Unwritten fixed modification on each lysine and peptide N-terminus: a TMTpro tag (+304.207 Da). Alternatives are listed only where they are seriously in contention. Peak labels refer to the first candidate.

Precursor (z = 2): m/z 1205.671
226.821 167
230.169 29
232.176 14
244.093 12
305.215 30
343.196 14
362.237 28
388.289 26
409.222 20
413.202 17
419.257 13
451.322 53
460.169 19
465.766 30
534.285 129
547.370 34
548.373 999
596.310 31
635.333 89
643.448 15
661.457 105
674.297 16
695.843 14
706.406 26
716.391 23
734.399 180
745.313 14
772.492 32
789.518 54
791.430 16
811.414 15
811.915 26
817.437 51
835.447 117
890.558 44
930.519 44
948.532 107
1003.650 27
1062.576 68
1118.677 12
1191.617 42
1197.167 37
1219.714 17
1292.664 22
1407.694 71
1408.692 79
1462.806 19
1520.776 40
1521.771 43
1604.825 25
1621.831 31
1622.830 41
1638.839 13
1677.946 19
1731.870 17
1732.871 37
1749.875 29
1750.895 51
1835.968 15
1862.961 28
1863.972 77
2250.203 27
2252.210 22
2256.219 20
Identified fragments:
451.322	y1
548.373	y2
661.457	y3
789.518	y4
890.558	y5
1003.650	y6
1118.677	y7
1219.714	y8
1462.806	y10
362.237	b1
419.257	b2
534.285	b3
635.333	b4
734.399	b5
835.447	b6
948.532	b7
1062.576	b8
1191.617	b9
1292.664	b10
1407.694	b11
1520.776	b12
1621.831	b13
1749.875	b14
1862.961	b15
643.448	y3-18
772.492	y4-17
716.391	b5-18
817.437	b6-18
930.519	b7-18
1731.870	b14-18
1732.871	b14-17
706.406	a5
1197.167	prec-17^2+
244.093	int NE
343.196	int LTQ
460.169	int NETD
305.215	cleaved tag
1408.692	b11 M+1
1521.771	b12 M+1
1622.830	b13 M+1
Best candidate: GGDTVTLNETDLTQIPK
Reliability: 99%
Elemental formula: C92[13C]14H178N22[15N]4O36
Matched intensity: 79%
Backbone bonds with an ion: 16 of 16
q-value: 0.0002
Measured neutral mass: 2409.327 Da

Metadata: The sample was digested using trypsin. Spectra from Orbitrap Fusion Lumos.